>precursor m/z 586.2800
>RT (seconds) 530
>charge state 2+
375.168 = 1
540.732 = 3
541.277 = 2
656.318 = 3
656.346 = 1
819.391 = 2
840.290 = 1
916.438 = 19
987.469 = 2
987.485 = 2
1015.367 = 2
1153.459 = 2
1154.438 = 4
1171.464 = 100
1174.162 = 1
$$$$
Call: SPAPYNTHER
ID confidence: strong
Modifications: none
Chemical formula: C50H74N16O17
Calculated monoisotopic mass: 1170.5418 Da
Error: +3.1 ppm
Bond coverage: 3 of 9
Observed mass: 1170.545 Da
Order taken from the database: S1-P2, P4-Y5, N6-R10
Interpreted peaks: 656.32 y5, 916.44 y7, 987.47 y8

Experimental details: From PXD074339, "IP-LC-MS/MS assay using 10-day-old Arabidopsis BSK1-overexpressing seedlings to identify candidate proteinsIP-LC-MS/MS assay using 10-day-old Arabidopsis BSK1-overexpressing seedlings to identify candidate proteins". Sample source (organism): Arabidopsis thaliana. Recorded for this sample: material: seedlings; time: 10 days; extract: anti-GFP immunoprecipitation. enzyme=trypsin. Fragmentation: CID; instrument: timsTOF Pro.